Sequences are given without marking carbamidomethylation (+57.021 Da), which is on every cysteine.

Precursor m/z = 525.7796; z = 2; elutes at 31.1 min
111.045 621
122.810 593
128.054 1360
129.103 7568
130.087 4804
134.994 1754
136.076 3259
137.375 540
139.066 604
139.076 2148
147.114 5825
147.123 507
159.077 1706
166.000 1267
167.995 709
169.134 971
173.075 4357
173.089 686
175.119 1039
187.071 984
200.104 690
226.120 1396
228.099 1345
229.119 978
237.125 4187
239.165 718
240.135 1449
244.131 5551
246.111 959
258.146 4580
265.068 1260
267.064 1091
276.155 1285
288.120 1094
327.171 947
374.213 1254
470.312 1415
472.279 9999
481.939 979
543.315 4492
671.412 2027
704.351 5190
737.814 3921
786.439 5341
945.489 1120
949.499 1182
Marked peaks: 472.279 is y4, 129.103 is y1-18, 147.114 is y1, 244.131 is internal DK, 786.439 is y7, 130.087 is y1-17, 258.146 is y2-18, 543.315 is y5, 237.125 is a2, 136.076 is imm. Y, 671.412 is y6, 276.155 is y2, 949.499 is y8, 229.119 is internal VE, 246.111 is b4-17^2
Possible identities:
1. TYDKAPVEK: firm, 99%
PTMs: none | Formula: C47H75N11O16 | Theoretical neutral mass: 1049.5393 Da | Share of listed intensity explained: 59% | Bond coverage: 7 of 8 | Species: Homo sapiens | Observed mass: 1049.545 Da | Residues whose order the peaks leave open: P6-V7

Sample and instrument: Source species: Homo sapiens. Frag. method: HCD.